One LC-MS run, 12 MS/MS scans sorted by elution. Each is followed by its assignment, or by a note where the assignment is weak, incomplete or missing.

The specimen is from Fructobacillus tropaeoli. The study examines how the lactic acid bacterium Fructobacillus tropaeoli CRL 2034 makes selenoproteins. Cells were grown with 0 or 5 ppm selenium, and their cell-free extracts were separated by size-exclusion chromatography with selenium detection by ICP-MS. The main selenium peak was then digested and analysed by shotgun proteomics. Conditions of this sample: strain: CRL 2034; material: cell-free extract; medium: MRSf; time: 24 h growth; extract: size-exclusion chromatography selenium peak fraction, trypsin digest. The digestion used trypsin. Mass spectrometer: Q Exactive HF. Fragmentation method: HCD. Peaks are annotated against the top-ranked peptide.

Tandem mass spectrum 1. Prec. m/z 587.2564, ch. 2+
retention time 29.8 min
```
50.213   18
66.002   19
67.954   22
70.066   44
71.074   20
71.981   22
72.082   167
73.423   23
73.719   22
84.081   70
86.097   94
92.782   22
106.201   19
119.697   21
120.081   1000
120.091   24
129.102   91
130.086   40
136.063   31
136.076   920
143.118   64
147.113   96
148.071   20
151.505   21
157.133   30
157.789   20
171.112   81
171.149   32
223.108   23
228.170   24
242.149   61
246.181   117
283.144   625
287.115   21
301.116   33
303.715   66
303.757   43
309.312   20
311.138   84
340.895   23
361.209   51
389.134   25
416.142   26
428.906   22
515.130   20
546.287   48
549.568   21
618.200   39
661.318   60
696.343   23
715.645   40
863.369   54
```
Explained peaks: 120.08 (Imm-F), 136.08 (Imm-Y), 283.14 (a2), 72.08 (Imm-V), 246.18 (y2), 147.11 (y1), 129.10 (y1-H2O), 311.14 (b2), 84.08 (Imm-K-NH3), 661.32 (y6), 863.37 (y8), 361.21 (y3), 546.29 (y5), 130.09 (y1-NH3), 301.12 (int. DAN), 416.14 (int. DDAN), 228.17 (y2-H2O)
Potential peptides:
1. FYSDDANDVK	85%
PTMs: none
Chemical formula: C51H72N12O20
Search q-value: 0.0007

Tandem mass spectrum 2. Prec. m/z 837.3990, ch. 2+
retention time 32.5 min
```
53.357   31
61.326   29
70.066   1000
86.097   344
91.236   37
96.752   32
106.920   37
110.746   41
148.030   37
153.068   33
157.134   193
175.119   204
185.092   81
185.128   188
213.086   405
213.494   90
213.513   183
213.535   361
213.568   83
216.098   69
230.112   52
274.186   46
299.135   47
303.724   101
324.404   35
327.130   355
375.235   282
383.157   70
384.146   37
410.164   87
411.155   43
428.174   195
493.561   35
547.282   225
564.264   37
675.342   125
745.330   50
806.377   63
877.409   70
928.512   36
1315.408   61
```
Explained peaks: 70.07 (Imm-P), 213.09 (int. PD), 327.13 (int. PDN), 86.10 (Imm-L/I), 375.24 (y3), 547.28 (y5), 175.12 (y1), 428.17 (int. PDNT), 157.13 (a2), 185.13 (b2), 675.34 (y6), 185.09 (int. PD-CO), 877.41 (y8), 216.10 (int. NT), 806.38 (y7), 745.33 (y14++), 274.19 (y2)
Potential peptides:
1. IAPDNTGQAMQGDTVR	99%
PTMs: none
Chemical formula: C67H112N22O26S
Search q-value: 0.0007

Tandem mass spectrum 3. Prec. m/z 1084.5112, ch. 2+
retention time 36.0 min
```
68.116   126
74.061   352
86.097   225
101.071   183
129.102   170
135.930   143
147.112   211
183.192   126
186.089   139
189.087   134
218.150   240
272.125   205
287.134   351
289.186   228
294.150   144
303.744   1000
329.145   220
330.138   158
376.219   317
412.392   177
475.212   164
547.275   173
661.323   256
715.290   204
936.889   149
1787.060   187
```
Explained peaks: 74.06 (a1), 287.13 (int. TGQ), 376.22 (y4), 661.32 (y7), 218.15 (y2), 289.19 (y3), 86.10 (Imm-L/I), 329.15 (b4-H2O), 147.11 (y1), 272.13 (b3-H2O), 101.07 (Imm-Q), 547.28 (y6), 129.10 (y1-H2O), 475.21 (b5), 330.14 (int. GQSG), 189.09 (b2)
Potential peptides:
1. TSTGQSGISDGVTDSINGNSAAK as its M+1 isotope	90%
PTMs: none
Chemical formula: C85H143N27O39
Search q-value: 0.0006

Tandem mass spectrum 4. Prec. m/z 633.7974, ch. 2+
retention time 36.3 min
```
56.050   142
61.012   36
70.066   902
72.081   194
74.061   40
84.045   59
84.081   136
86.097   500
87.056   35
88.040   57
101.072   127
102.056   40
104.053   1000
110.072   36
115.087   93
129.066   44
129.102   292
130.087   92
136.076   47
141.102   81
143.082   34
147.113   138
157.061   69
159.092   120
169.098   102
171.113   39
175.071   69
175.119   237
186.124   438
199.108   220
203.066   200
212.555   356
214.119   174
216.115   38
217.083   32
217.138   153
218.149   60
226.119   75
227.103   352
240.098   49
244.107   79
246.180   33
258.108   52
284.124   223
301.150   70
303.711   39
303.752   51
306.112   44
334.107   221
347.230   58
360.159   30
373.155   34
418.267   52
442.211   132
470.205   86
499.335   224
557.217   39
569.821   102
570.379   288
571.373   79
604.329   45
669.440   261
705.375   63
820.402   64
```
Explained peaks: 104.05 (Imm-M), 86.10 (Imm-L/I), 129.10 (y1-H2O), 334.11 (b3), 203.07 (b2), 72.08 (Imm-V), 147.11 (y1), 84.08 (Imm-K-NH3), 130.09 (y1-NH3), 175.07 (a2), 820.40 (y8), 705.38 (y7), 84.05 (Imm-E-H2O), 347.23 (y3), 88.04 (Imm-D), 418.27 (y4), 258.11 (int. GEA), 240.10 (int. GEA-H2O), 604.33 (y6), 306.11 (a3), 74.06 (Imm-T), 102.06 (Imm-E), 246.18 (y2), 360.16 (int. DMI)
Potential peptides:
1. SDMIDTGEATVK	98%
PTMs: none
Chemical formula: C51H87N13O22S
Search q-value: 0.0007

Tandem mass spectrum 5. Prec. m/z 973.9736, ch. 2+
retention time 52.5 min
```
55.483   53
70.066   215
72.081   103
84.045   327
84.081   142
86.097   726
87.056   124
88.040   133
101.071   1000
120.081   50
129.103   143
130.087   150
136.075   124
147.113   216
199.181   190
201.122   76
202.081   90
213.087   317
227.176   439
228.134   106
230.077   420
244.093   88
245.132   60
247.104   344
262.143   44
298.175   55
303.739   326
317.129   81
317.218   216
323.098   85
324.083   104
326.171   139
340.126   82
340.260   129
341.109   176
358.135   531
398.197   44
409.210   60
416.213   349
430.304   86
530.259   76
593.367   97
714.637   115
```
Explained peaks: 101.07 (Imm-Q), 86.10 (Imm-L/I), 358.14 (b3), 230.08 (b2), 84.05 (Imm-Q-NH3), 317.22 (y3), 147.11 (y1), 70.07 (Imm-P), 341.11 (b3-NH3), 130.09 (y1-NH3), 129.10 (y1-H2O), 84.08 (Imm-K-NH3), 326.17 (int. PDI), 88.04 (Imm-D), 87.06 (a1), 136.08 (Imm-Y), 593.37 (y5), 202.08 (a2), 430.30 (y4), 340.13 (b3-H2O)
Potential peptides:
1. NDQPDIYNNAAHYLGIK as its M+1 isotope	90%
PTMs: none
Chemical formula: C86H128N24O28
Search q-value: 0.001

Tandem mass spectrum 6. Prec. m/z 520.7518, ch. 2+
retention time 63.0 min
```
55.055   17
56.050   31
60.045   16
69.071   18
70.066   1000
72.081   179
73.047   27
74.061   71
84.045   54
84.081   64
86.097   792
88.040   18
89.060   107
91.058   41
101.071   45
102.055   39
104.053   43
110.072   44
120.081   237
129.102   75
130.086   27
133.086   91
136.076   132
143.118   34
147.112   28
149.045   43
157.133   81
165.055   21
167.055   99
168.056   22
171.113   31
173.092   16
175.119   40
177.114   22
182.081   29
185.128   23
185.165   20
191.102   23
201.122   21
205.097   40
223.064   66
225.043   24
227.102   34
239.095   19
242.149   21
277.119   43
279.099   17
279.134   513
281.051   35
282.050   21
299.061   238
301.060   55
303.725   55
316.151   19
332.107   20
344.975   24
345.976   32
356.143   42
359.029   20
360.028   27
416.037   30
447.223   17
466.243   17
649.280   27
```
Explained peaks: 70.07 (Imm-P), 86.10 (Imm-L/I), 279.13 (y2), 120.08 (Imm-F), 136.08 (Imm-Y), 84.05 (Imm-E-H2O), 277.12 (int. FE), 205.10 (int. GF), 102.06 (Imm-E), 143.12 (a2), 171.11 (b2), 182.08 (y1), 649.28 (b6), 332.11 (int. ESD), 316.15 (int. SDL), 88.04 (Imm-D), 447.22 (b4), 60.05 (Imm-S)
Potential peptides:
1. LGFESDLPY	55%

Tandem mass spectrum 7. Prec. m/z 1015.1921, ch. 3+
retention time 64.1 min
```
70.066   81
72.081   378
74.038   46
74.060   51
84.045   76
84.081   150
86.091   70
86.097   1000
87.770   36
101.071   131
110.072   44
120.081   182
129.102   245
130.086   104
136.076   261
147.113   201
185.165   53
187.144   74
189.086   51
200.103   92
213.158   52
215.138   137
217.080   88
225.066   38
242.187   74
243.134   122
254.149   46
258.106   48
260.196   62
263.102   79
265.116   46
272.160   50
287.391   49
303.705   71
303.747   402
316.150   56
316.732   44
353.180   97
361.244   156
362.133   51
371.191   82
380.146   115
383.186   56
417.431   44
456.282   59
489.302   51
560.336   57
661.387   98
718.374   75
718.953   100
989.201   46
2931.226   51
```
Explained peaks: 86.10 (Imm-L/I), 72.08 (Imm-V), 136.08 (Imm-Y), 129.10 (y1-H2O), 147.11 (y1), 120.08 (Imm-F), 361.24 (y3), 84.08 (Imm-K-NH3), 215.14 (int. TL), 101.07 (Imm-Q), 243.13 (int. IE), 380.15 (int. YTD), 130.09 (y1-NH3), 661.39 (y6), 200.10 (int. AQ), 217.08 (int. TD), 263.10 (int. DF), 84.05 (Imm-E-H2O), 718.37 (b6), 242.19 (b2), 187.14 (int. TL-CO), 260.20 (y2), 456.28 (b4), 560.34 (y5), 316.15 (int. TDV), 185.17 (int. VI-CO), 213.16 (int. VI), 362.13 (int. YTD-H2O), 189.09 (int. TD-CO), 489.30 (y4), 74.06 (y1++), 272.16 (y5-NH3++), 265.12 (int. YT)
Potential peptides:
1. LKDVDFLAQGTLYTDVIESGTDTAQTIK as its M+1 isotope	90%
PTMs: none
Chemical formula: C134H216N32O48
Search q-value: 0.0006

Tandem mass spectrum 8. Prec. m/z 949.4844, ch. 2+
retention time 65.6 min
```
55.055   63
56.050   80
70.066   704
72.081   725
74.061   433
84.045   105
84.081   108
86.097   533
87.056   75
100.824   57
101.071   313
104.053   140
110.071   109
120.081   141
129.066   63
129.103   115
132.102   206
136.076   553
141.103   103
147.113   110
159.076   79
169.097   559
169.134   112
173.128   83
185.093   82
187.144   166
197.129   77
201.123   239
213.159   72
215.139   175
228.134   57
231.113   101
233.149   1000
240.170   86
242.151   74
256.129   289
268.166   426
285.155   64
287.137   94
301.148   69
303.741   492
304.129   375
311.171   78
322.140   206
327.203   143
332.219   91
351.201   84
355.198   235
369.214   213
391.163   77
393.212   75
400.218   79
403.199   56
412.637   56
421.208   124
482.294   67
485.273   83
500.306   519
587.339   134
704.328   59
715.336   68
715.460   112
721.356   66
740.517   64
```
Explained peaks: 233.15 (y2), 72.08 (Imm-V), 70.07 (Imm-P), 169.10 (int. PA), 136.08 (Imm-Y), 86.10 (Imm-L/I), 500.31 (y5), 74.06 (Imm-T), 268.17 (int. PAV), 304.13 (b3-H2O), 256.13 (int. SPA), 201.12 (int. LS), 355.20 (int. SPAV), 369.21 (int. PAVT), 132.10 (y1), 322.14 (b3), 215.14 (y2-H2O), 104.05 (Imm-M), 587.34 (y6), 421.21 (b4), 141.10 (int. PA-CO), 332.22 (y3), 173.13 (int. LS-CO), 185.09 (int. SP), 159.08 (b2), 400.22 (int. VSNV), 393.21 (a4), 87.06 (Imm-N), 301.15 (int. VSN), 482.29 (y5-H2O), 721.36 (b7), 285.16 (int. NVA), 704.33 (b7-NH3), 403.20 (b4-H2O)
Potential peptides:
1. GTYVSNVALSSTMSPAVTL	99%
PTMs: none
Chemical formula: C82H136N20O29S
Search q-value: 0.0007

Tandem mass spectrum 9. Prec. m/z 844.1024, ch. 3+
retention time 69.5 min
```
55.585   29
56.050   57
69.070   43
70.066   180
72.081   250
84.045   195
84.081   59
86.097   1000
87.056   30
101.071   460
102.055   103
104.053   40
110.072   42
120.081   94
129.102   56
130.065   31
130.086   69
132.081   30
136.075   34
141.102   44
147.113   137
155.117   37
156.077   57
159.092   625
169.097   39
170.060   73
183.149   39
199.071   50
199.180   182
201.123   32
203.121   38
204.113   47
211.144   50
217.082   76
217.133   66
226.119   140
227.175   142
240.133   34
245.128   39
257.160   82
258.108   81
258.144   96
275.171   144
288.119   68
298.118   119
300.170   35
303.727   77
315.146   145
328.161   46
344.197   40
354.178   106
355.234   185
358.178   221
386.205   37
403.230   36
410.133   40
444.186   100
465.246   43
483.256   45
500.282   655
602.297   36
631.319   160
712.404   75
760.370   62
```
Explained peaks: 86.10 (Imm-L/I), 500.28 (y4), 159.09 (Imm-W), 101.07 (Imm-Q), 72.08 (Imm-V), 358.18 (int. PIM[Oxidation]), 84.05 (Imm-E-H2O), 355.23 (b3), 199.18 (a2), 70.07 (Imm-P), 631.32 (y5), 315.15 (int. WQ), 275.17 (y2), 227.18 (b2), 226.12 (int. QP), 147.11 (y1), 354.18 (int. PQQ), 102.06 (Imm-E), 444.19 (int. WQE), 258.14 (y2-NH3), 120.08 (Imm-F), 257.16 (y2-H2O), 258.11 (int. QE), 217.08 (int. SE), 712.40 (b6), 130.09 (y1-NH3), 288.12 (int. SEA), 217.13 (int. PF-CO), 760.37 (y6), 84.08 (Imm-K-NH3), 129.10 (y1-H2O), 211.14 (int. PI), 199.07 (int. SE-H2O), 483.26 (y4-NH3), 104.05 (Imm-M), 344.20 (int. PFV), 245.13 (int. PF), 183.15 (int. PI-CO), 386.21 (y3-NH3), 602.30 (int. PIM[Oxidation]PF), 403.23 (y3), 300.17 (int. IW)
Potential peptides:
1. LLQPIM[Oxidation]PFVSEAIWQEMPQQK as its M+1 isotope	90%
PTMs: oxidation on M6
Chemical formula: C116H181N27O32S2
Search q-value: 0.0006

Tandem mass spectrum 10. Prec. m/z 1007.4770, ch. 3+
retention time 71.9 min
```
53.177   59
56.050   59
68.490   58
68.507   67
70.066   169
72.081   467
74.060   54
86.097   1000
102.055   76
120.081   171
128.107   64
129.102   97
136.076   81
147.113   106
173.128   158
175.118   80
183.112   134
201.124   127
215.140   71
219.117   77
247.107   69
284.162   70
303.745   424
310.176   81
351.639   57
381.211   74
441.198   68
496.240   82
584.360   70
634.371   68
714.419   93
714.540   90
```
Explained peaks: 86.10 (Imm-L/I), 72.08 (Imm-V), 120.08 (Imm-F), 173.13 (a2), 183.11 (b2-H2O), 201.12 (b2), 147.11 (y1), 129.10 (y1-H2O), 496.24 (y4), 136.08 (Imm-Y), 310.18 (y2), 102.06 (Imm-E), 381.21 (y3), 215.14 (int. TL), 74.06 (y1++)
Potential peptides:
1. VTEDLENM[Oxidation]HFNTAISTLMVFVN[Deamidated]DAYK as its M+1 isotope	15%
2. VTEDLENM[Oxidation]HFN[Deamidated]TAISTLMVFVNDAYK as its M+1 isotope	10%
3. VTEDLENMHFNTAISTLM[Oxidation]VFVNDAYK as its M+2 isotope	10%
4. VTEDLEN[Deamidated]M[Oxidation]HFNTAISTLMVFVNDAYK as its M+1 isotope	10%

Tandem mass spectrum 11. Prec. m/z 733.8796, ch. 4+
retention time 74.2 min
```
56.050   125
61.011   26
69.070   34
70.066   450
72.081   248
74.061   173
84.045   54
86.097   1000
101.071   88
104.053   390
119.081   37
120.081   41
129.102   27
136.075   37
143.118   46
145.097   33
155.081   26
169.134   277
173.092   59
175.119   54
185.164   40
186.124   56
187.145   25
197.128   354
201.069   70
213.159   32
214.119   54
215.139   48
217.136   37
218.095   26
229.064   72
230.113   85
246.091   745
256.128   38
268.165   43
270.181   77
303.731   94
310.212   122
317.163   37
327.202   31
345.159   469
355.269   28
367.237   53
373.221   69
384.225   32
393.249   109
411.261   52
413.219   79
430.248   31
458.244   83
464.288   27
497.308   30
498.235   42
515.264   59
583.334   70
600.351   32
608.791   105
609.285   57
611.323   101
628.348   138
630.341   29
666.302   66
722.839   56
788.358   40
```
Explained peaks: 86.10 (Imm-L/I), 246.09 (b2), 345.16 (b3), 70.07 (Imm-P), 104.05 (Imm-M), 197.13 (int. PV), 169.13 (int. PV-CO), 72.08 (Imm-V), 74.06 (Imm-T), 628.35 (b6), 310.21 (int. LPV), 608.79 (y10++), 611.32 (b6-NH3), 101.07 (Imm-Q), 230.11 (int. TQ), 458.24 (b4), 270.18 (int. VLG), 229.06 (b2-NH3), 373.22 (y3), 666.30 (y11++), 173.09 (int. TA), 515.26 (b5), 186.12 (int. NV-CO), 722.84 (y12++), 84.05 (Imm-E-H2O), 175.12 (y1), 214.12 (int. NV), 367.24 (int. GLPV), 411.26 (int. PVIT), 215.14 (int. IT), 268.17 (int. GLP), 498.24 (b5-NH3), 185.16 (int. VL-CO), 317.16 (a3), 145.10 (int. TA-CO), 213.16 (int. VL), 384.23 (int. NVLG), 600.35 (a6), 327.20 (int. NVL), 430.25 (a4), 155.08 (int. TA-H2O), 218.10 (a2), 187.15 (int. IT-CO)
Potential peptides:
1. MNVLGLPVITATQM[Oxidation]LDSMEENPRPTR as its M+3 isotope	90%
PTMs: oxidation on M14
Chemical formula: C123H209N35O41S3
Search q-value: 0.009

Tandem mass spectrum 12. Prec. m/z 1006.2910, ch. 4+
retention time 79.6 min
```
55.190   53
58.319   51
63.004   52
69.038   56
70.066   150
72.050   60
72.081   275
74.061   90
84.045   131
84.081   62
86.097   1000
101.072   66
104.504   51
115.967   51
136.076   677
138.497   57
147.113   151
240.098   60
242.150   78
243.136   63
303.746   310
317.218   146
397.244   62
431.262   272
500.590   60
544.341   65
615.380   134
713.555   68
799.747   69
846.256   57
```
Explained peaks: 86.10 (Imm-L/I), 136.08 (Imm-Y), 72.08 (Imm-V), 431.26 (y4), 147.11 (y1), 70.07 (Imm-P), 317.22 (y3), 615.38 (y6), 84.05 (Imm-E-H2O), 74.06 (y1++), 242.15 (int. QL), 101.07 (Imm-Q), 544.34 (y5), 243.14 (int. LE), 397.24 (int. PTVV), 84.08 (Imm-K-NH3)
Potential peptides:
1. ALAHSLGLAGTYLSGAGPTVVSLVEQENADQLLEAINGLK as its M+2 isotope	60%